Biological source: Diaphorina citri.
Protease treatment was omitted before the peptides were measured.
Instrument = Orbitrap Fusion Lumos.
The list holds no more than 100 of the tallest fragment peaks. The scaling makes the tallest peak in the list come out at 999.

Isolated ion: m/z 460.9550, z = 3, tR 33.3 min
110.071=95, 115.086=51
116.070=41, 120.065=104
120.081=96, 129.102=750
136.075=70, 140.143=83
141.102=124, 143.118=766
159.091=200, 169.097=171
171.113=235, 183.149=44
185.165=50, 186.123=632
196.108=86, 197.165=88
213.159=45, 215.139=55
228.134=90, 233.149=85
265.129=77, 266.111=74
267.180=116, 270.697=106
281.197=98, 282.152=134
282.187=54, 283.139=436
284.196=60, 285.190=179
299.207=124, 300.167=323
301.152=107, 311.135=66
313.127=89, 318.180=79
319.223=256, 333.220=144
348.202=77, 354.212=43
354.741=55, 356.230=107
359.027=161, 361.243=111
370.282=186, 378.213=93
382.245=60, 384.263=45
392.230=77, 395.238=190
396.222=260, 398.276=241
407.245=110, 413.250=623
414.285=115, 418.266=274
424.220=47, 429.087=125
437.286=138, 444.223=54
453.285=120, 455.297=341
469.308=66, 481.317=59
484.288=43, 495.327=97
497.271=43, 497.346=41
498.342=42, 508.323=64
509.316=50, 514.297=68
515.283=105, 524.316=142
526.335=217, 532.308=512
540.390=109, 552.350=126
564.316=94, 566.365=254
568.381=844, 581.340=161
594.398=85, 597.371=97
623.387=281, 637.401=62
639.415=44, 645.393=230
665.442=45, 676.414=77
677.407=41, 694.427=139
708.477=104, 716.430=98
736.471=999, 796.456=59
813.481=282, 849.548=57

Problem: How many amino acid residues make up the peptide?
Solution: Peptide length = 14 residues.

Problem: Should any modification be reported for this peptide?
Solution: Negative.

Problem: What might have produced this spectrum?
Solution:
1. AVGKVIPALNGKLT | 0.99

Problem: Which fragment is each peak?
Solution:
y1: 120.065
a2: 143.118
b2: 171.113
y2-H2O: 215.139
b3: 228.134
y2: 233.149
internal VGK: 285.190
internal GKL: 299.207
internal NGK: 300.167
b7 2+: 333.220
b4: 356.230
y3: 361.243
internal VGKV: 384.263
internal PALN: 396.222
internal GKVI: 398.276
y8 2+: 407.245
internal LNGK: 413.250
y4: 418.266
b5-H2O: 437.286
b5: 455.297
y5-H2O: 514.297
y5-NH3: 515.283
y5: 532.308
a6: 540.390
b6: 568.381
internal PALNGK: 581.340
y12-NH3 2+: 597.371
y6: 645.393
a8: 708.477
y7: 716.430
b8: 736.471
y8-NH3: 796.456
y8: 813.481
b9: 849.548

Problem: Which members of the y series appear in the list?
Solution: y1, y2, y3, y4, y5, y6, y7 and y8.

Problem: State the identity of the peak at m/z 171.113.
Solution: The signal at m/z 171.113 corresponds to b2, namely the first 2 residues (AV), charge 1+.

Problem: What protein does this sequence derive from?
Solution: Glyceraldehyde-3-phosphate dehydrogenase (LOC103516640, A0A1S4EKC4), residues 213 to 226.